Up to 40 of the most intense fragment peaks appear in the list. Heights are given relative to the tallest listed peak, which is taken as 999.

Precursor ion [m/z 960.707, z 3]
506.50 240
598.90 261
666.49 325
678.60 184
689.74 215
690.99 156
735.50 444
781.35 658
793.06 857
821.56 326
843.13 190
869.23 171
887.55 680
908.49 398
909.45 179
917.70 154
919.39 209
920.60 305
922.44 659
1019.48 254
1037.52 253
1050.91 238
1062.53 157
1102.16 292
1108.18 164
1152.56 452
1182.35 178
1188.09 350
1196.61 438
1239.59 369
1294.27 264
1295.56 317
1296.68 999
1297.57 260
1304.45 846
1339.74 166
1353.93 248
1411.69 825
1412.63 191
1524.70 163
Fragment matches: b4 at 506.50, b10^2+ at 598.90, b5 at 666.49, b12^2+ at 735.50, b13^2+ at 793.06, b14^2+ at 821.56, y14^2+ at 843.13, y7 at 908.49, y7 isotope at 909.45, b16^2+ at 922.44, y8-H2O at 1019.48, y8 at 1037.52, b19^2+ at 1102.16, y19^2+ at 1108.18, y9 at 1152.56, b20^2+ at 1182.35, y20^2+ at 1188.09, b10 at 1196.61, y10 at 1239.59, y22^2+ at 1294.27, y11 at 1296.68, y11 isotope at 1297.57, b22^2+ at 1304.45, b11-NH3 at 1339.74, b23^2+ or y23-H2O^2+ at 1353.93, y12 at 1411.69, y12 isotope at 1412.63, y13 at 1524.70
Call: RHLVC(+57.02)N(+0.98)GDQDC(+57.02)LDGSDEDDC(+57.02)EDVR, more likely than not, 80%; alternatively RHLVC(+57.02)NGDQ(+0.98)DC(+57.02)LDGSDEDDC(+57.02)EDVR, less likely, 10%
The doubt is over which residue is modified.
Taxon: Homo sapiens
Measured neutral mass: 2879.099 Da

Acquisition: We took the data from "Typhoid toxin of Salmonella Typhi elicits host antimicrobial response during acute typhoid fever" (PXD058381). Species of origin: Homo sapiens. Sample details: material: blood plasma, immunodepleted of 14 abundant proteins. The digesting enzyme was trypsin. MS2 spectra: CID, acquired on LTQ Orbitrap Elite. Fragment masses are of low resolution, good to about 0.5 m/z.